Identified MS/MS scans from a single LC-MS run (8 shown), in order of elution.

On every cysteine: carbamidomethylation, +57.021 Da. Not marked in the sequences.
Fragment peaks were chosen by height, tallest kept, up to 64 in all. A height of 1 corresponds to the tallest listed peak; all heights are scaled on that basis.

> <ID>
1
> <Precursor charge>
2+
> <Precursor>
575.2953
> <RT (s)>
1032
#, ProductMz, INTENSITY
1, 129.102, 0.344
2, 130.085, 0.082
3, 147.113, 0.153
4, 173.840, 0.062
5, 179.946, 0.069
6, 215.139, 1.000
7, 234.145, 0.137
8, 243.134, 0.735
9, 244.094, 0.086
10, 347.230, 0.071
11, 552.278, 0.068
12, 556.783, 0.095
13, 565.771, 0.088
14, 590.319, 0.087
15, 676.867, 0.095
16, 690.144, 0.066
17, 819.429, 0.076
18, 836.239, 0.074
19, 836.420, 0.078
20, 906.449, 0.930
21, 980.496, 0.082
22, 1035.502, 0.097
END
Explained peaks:
215.139 a2+
906.449 y8+
243.134 b2+
129.102 y1-H2O+
147.113 y1+
234.145 y2+
1035.502 y9+
590.319 y5+
244.094 internal QD
130.085 y1-NH3+
819.429 y7+
347.230 y3+
Candidates:
1) LESTQDQLSK at M+1 (0.99)
Monoisotopic mass: 1147.5721 Da
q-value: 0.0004
Source protein: Uncharacterized protein (DDB_G0274893, Q555G2)
Precursor neutral mass: 1148.576 Da (M+1 peak)

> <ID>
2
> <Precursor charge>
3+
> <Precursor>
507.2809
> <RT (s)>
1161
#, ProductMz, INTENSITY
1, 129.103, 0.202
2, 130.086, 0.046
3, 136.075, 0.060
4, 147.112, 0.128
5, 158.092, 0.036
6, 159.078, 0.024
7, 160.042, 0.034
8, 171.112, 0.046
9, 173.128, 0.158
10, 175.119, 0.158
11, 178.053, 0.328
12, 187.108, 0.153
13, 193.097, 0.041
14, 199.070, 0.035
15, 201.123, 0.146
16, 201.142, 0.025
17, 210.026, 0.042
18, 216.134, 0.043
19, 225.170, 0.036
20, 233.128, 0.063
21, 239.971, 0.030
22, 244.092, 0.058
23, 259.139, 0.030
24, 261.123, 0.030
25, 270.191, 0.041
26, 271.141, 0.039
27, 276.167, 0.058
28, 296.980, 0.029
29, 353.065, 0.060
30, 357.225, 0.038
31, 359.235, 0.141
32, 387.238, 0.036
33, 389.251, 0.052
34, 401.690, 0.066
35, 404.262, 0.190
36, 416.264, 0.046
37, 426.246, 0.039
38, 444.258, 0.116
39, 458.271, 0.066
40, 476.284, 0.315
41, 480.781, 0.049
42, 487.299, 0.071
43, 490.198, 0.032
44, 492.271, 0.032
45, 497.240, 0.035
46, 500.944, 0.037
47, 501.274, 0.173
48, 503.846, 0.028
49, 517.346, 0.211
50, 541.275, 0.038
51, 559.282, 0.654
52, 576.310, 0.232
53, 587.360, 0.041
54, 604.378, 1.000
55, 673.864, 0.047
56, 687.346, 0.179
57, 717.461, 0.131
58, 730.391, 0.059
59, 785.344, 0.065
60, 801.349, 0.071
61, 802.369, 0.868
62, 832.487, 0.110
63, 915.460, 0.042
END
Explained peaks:
604.378 y5+
802.369 b7+
559.282 b5+
517.346 y4+
129.103 y1-H2O+
404.262 y3+
687.346 b6+
501.274 p-NH3+++
173.128 internal LS-CO
201.123 internal LS
359.235 y6++
717.461 y6+
147.112 y1+
444.258 b4+
832.487 y7+
458.271 internal SLTR
401.690 b7++
785.344 b7-NH3+
244.092 internal DQ
480.781 y8++
130.086 y1-NH3+
416.264 a4+
915.460 b8+
587.360 y5-NH3+
270.191 b2+
426.246 b4-H2O+
271.141 b5-H2O++
357.225 b3+
541.275 b5-H2O+
500.944 p-H2O+++
387.238 y3-NH3+
Candidates:
1) RLSSDQDISLTRK at M+1 (0.99)
Monoisotopic mass: 1517.8162 Da
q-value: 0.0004
Source protein: Uncharacterized transmembrane protein SSD449 (DDB_G0285345, Q54ND0)
Precursor neutral mass: 1518.821 Da (M+1 peak)

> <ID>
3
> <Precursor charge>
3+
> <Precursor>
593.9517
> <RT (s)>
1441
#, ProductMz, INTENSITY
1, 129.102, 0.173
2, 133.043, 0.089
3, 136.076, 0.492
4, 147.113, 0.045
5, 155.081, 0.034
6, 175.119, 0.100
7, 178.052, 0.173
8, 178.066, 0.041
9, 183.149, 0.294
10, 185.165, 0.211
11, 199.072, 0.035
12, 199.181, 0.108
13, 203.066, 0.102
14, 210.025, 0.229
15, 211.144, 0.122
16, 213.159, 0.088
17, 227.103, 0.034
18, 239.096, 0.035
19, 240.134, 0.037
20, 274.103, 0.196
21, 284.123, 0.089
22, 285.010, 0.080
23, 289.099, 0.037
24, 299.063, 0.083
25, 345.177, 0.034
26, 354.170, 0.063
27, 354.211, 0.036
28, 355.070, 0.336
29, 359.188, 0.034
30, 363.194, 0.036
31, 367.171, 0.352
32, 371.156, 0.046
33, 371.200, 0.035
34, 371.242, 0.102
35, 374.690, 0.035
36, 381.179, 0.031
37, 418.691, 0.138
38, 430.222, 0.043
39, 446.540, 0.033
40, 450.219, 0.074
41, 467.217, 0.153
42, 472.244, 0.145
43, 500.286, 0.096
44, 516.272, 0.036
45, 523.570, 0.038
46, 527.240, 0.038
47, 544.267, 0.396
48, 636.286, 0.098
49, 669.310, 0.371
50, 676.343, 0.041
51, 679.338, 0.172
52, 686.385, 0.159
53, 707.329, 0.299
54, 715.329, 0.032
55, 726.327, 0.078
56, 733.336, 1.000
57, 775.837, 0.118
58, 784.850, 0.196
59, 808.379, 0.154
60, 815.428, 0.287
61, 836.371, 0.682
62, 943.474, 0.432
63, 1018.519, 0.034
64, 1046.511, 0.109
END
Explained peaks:
733.336 y7+
836.371 b7+
136.076 Imm-Y
943.474 y9+
544.267 b5+
367.171 y7++
707.329 b6+
183.149 internal PI-CO
274.103 internal GES
129.102 y1-H2O+
679.338 a6+
808.379 a7+
467.217 b8++
472.244 y9++
418.691 b7++
211.144 internal PI
1046.511 b9+
636.286 y6+
284.123 internal PGE
450.219 y4+
354.170 b6++
371.156 internal PGES
147.113 y1+
430.222 b4+
527.240 b5-NH3+
516.272 a5+
363.194 y3+
155.081 internal PG
1018.519 a9+
227.103 internal EP
359.188 b3+
345.177 y3-H2O+
715.329 y7-H2O+
Candidates:
1) RAMANYEPIPGESSEK at M+1 (0.99)
Monoisotopic mass: 1777.8305 Da
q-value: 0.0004
Source protein: ATP synthase subunit d, mitochondrial (DDB_G0277213, Q86K89)
Precursor neutral mass: 1778.833 Da (M+1 peak)

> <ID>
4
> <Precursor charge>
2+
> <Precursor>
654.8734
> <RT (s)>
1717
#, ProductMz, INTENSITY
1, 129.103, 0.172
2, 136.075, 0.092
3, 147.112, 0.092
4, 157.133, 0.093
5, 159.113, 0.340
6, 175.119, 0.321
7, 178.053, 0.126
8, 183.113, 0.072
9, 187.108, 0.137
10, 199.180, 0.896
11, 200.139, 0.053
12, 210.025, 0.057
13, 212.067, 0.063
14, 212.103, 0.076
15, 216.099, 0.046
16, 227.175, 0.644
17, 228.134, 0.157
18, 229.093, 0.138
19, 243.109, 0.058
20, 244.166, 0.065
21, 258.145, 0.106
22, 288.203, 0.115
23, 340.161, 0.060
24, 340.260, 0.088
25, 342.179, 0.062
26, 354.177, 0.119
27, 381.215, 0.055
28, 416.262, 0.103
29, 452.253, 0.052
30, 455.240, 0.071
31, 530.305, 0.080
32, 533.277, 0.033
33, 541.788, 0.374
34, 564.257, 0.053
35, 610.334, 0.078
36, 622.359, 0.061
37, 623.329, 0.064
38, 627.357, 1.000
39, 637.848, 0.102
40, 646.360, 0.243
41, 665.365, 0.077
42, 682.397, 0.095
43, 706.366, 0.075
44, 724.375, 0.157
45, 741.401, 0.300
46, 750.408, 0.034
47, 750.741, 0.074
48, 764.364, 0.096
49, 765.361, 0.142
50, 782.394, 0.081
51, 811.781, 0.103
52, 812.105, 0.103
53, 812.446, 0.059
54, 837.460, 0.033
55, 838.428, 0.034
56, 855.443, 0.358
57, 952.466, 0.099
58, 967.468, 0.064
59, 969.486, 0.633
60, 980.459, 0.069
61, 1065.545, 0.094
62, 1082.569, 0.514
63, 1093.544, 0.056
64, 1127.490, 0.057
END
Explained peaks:
627.357 y6+
199.180 a2+
227.175 b2+
969.486 y9+
1082.569 y10+
541.788 y10++
855.443 y8+
175.119 y1+
741.401 y7+
646.360 p-NH3++
228.134 internal IN
724.375 y7-NH3+
229.093 internal NN
288.203 y2+
416.262 y4+
952.466 y9-NH3+
1065.545 y10-NH3+
340.260 b3+
530.305 y5+
610.334 y6-NH3+
665.365 b6-NH3+
212.103 internal NP
342.179 internal INN
340.161 internal PNGA
243.109 internal NGA
200.139 internal IN-CO
533.277 y10-NH3++
Candidates:
1) LIINNNPNGALR (0.99)
Monoisotopic mass: 1307.7310 Da
Precursor error: +1.0 ppm
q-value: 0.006
Source protein: Transportin (tnpo, Q55CQ7)
Precursor neutral mass: 1307.732 Da
Specificity: one end was not made by the enzyme

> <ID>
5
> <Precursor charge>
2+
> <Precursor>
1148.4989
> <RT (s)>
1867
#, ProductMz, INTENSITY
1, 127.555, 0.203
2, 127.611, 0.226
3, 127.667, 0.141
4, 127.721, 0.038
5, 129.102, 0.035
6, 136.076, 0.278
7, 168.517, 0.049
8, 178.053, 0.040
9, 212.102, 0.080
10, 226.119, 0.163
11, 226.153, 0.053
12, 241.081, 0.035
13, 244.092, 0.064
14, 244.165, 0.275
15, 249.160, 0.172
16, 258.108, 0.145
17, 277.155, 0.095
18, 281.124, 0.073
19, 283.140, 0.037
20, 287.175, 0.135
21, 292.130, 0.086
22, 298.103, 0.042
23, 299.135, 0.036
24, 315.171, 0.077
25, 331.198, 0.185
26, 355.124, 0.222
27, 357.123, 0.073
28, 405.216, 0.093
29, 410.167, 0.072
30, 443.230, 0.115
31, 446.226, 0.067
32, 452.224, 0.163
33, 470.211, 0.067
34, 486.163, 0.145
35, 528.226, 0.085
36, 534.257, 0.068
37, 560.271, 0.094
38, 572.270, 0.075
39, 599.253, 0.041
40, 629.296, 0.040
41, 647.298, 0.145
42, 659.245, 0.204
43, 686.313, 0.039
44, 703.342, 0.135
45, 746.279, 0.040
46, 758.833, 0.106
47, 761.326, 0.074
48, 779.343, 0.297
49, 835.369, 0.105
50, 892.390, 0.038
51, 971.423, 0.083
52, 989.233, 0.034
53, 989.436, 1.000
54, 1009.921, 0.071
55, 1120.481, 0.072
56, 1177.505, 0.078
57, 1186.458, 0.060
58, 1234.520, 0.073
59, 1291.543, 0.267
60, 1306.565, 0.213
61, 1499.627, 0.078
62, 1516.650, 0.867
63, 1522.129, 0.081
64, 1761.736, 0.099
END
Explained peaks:
989.436 y10+
1516.650 y16+
779.343 b7+
136.076 Imm-Y
244.165 y2+
1291.543 y14+
1306.565 b13+
331.198 y3+
249.160 a2+
226.119 internal PQ
258.108 internal QE
647.298 y6+
758.833 y16++
835.369 y8+
1761.736 y19+
277.155 b2+
560.271 y5+
405.216 b3+
292.130 internal YQ
528.226 internal PQGGGM
971.423 y10-H2O+
212.102 internal PGG
1499.627 b16-H2O+
1177.505 y12+
761.326 b7-H2O+
1234.520 y13+
1120.481 y11+
1009.921 y21++
534.257 b4+
446.226 y4+
244.092 internal EGG
629.296 y6-H2O+
892.390 y9+
283.140 internal PQG
129.102 y1-H2O+
Candidates:
1) LYQEGGMPQGGGMPGGMSNDSPK at M+1 (0.99)
Monoisotopic mass: 2293.9766 Da
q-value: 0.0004
Source protein: Heat shock cognate 70 kDa protein 1 (hspB, P36415)
Precursor neutral mass: 2294.983 Da (M+1 peak)

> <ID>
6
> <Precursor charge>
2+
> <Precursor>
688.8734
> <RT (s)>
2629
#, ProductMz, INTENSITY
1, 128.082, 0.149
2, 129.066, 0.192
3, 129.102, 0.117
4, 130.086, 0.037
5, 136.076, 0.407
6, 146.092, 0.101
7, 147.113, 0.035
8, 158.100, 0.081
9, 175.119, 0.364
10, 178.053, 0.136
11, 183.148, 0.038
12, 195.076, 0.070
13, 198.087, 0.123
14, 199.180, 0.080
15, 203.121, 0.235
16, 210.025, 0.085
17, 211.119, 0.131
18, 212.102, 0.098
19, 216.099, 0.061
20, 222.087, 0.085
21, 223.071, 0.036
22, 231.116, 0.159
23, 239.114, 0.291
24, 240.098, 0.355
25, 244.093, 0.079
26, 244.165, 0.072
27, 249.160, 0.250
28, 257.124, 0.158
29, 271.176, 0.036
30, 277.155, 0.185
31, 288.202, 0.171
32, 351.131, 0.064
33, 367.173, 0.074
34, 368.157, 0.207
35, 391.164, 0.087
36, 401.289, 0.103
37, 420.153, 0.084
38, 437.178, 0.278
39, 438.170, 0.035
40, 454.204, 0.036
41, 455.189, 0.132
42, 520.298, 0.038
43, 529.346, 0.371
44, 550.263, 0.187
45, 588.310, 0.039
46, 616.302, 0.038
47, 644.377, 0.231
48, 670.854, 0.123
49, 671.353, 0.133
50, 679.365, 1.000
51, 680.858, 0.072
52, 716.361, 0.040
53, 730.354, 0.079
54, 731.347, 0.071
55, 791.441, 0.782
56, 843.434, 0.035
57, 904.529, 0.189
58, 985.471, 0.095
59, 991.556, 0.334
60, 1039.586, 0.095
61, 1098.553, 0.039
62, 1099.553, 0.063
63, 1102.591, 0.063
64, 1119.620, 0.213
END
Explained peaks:
679.365 p-H2O++
791.441 y6+
529.346 y4+
175.119 y1+
240.098 b2-NH3+
991.556 y8+
239.114 b2-H2O+
644.377 y5+
1119.620 y9+
368.157 b3-NH3+
904.529 y7+
288.202 y2+
257.124 b2+
455.189 b4-NH3+
198.087 internal QS-H2O
401.289 y3+
391.164 internal FDQ
244.093 internal DQ
367.173 b3-H2O+
1102.591 y9-NH3+
216.099 internal QS
454.204 b4-H2O+
271.176 y2-NH3+
Candidates:
1) QQQSIFDQILR at M+1 (0.99)
Monoisotopic mass: 1374.7256 Da
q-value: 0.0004
Source protein: Uncharacterized protein (DDB_G0272502, Q8T268)
Precursor neutral mass: 1375.732 Da (M+1 peak)

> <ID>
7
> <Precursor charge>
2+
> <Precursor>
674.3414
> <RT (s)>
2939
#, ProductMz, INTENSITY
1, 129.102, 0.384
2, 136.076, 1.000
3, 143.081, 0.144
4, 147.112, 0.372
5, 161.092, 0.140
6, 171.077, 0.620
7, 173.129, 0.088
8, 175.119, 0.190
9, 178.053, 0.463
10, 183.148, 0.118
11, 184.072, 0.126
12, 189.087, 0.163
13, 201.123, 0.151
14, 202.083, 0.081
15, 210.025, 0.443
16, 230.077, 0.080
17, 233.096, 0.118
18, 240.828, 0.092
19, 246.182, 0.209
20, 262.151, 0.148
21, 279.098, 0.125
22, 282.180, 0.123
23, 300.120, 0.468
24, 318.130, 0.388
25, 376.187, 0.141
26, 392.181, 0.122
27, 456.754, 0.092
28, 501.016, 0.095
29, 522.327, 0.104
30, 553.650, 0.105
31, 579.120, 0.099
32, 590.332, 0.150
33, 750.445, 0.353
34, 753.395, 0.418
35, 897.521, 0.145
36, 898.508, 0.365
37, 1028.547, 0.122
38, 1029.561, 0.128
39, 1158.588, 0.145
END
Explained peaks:
136.076 Imm-Y
171.077 b2-H2O+
300.120 b3-H2O+
318.130 b3+
129.102 y1-H2O+
147.112 y1+
750.445 y6+
246.182 y2+
189.087 b2+
897.521 y7+
376.187 internal FLD
161.092 a2+
279.098 internal DY
392.181 internal LDY
1028.547 y8+
522.327 y4+
Candidates:
1) STEMFLDYLVK at M+2 (0.99)
Monoisotopic mass: 1344.6635 Da
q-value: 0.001
Source protein: Transcription factor CBF/NF-Y/archaeal histone domain-containing protein (DDB_G0272740, Q7KWN0)
Precursor neutral mass: 1346.668 Da (M+2 peak)

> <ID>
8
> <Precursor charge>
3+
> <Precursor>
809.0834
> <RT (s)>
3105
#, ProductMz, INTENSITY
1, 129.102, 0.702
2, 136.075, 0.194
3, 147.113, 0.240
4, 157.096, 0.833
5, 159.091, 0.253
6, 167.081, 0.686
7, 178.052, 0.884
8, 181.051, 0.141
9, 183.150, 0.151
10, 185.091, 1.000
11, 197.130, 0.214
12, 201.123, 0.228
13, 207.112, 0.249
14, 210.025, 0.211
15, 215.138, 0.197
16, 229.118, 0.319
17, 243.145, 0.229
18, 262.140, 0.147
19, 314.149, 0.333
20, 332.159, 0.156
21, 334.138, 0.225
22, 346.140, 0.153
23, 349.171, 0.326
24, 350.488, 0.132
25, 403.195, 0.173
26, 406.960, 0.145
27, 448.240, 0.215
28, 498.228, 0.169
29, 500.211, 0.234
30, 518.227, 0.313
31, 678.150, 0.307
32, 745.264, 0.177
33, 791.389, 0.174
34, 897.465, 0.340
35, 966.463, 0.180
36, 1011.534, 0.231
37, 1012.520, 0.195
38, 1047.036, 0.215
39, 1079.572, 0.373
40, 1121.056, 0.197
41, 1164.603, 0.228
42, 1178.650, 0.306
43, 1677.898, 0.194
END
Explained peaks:
185.091 b2+
157.096 a2+
129.102 y1-H2O+
167.081 b2-H2O+
1079.572 y9+
897.465 y16++
314.149 b3-H2O+
349.171 y3+
229.118 internal DL
518.227 b5+
1178.650 y10+
147.113 y1+
500.211 b5-H2O+
1011.534 y18++
243.145 internal NK
201.123 internal DL-CO
334.138 internal FAD
1047.036 y19++
448.240 y4+
197.130 internal LT-H2O
215.138 internal LT
403.195 b4+
332.159 b3+
262.140 y2+
Candidates:
1) PSFADLTTENGLVELNKFVSDK at M+1 (0.99)
Monoisotopic mass: 2423.2220 Da
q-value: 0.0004
Source protein: Elongation factor 1-beta (efa1B, Q9GRF8)
Precursor neutral mass: 2424.228 Da (M+1 peak)

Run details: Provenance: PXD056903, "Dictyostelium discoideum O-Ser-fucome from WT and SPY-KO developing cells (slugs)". The sample comes from Dictyostelium discoideum. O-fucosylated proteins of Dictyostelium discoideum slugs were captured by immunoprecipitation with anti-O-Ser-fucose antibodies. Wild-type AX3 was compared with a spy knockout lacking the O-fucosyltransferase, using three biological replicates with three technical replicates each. Anti-FOS antibody bead immunoprecipitation from CHAPS lysate, elution with methylfucoside in urea, reduction, alkylation, LysC/trypsin digestion, C18 cleanup; nanoLC 75 min gradient, Q Exactive Plus, stepped HCD, top 20. Sample details: strain: AX3; genotype: wild type; treatment: immunoprecipitation with anti-O-Ser-fucose antibody; extract: anti-FOS immunoprecipitate. The sample was digested using trypsin. Instrument and fragmentation method: Q Exactive Plus, HCD.